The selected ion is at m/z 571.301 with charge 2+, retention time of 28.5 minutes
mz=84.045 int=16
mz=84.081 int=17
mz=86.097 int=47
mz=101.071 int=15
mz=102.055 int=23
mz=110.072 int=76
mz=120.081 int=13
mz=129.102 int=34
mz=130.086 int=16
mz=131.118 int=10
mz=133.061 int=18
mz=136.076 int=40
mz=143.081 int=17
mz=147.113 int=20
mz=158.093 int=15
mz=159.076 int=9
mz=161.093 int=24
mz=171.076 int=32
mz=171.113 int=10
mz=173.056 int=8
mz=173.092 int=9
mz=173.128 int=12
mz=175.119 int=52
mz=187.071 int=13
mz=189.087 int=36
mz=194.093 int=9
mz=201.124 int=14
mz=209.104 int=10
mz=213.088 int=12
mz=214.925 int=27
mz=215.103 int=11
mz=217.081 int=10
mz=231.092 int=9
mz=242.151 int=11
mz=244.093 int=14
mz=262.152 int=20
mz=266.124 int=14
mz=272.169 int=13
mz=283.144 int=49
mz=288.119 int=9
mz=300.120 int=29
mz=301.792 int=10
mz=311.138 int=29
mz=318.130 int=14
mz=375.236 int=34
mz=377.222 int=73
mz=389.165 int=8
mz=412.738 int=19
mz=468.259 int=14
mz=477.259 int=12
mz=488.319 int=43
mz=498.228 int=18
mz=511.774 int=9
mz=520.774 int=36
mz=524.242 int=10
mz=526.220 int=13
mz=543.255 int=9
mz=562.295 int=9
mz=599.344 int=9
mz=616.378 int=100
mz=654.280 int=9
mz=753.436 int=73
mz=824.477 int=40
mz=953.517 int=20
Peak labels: 84.045 (immonium E-H2O), 86.097 (immonium L/I), 101.071 (immonium Q), 102.055 (immonium E), 110.072 (immonium H), 158.093 (y1-NH3+), 161.093 (a2+), 171.076 (b2-H2O+), 173.128 (LS-CO internal), 175.119 (y1+), 189.087 (b2+), 201.124 (LS internal), 209.104 (AH internal), 217.081 (SE internal), 242.151 (QI internal), 262.152 (y2+), 266.124 (HQ internal), 288.119 (SEA internal), 300.120 (b3-H2O+), 318.130 (b3+), 375.236 (y3+), 377.222 (y6++), 389.165 (b4+), 412.738 (y7++), 468.259 (y8-H2O++), 477.259 (y8++), 488.319 (y4+), 498.228 (a5+), 511.774 (y9-H2O++), 520.774 (y9++), 526.220 (b5+), 562.295 (parent-H2O++), 599.344 (y5-NH3+), 616.378 (y5+), 654.280 (b6+), 753.436 (y6+), 824.477 (y7+), 953.517 (y8+)
Assignment: TSEAHQILSR (confidence 0.99)
Mods: none; Elemental formula: C47H80N16O17; Matched intensity: 70%; Cleavages seen: 9 of 9; Measured neutral mass: 1140.587 Da; Peptide ends: one end was not made by the enzyme

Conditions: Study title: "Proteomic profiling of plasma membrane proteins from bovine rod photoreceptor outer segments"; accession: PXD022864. Species in the dataset: Bos taurus and Mus musculus. Conditions of this sample: material: retina serial section; section number: 3. Peptides were produced with trypsin as the protease. Instrument = Q Exactive HF; fragmentation = HCD.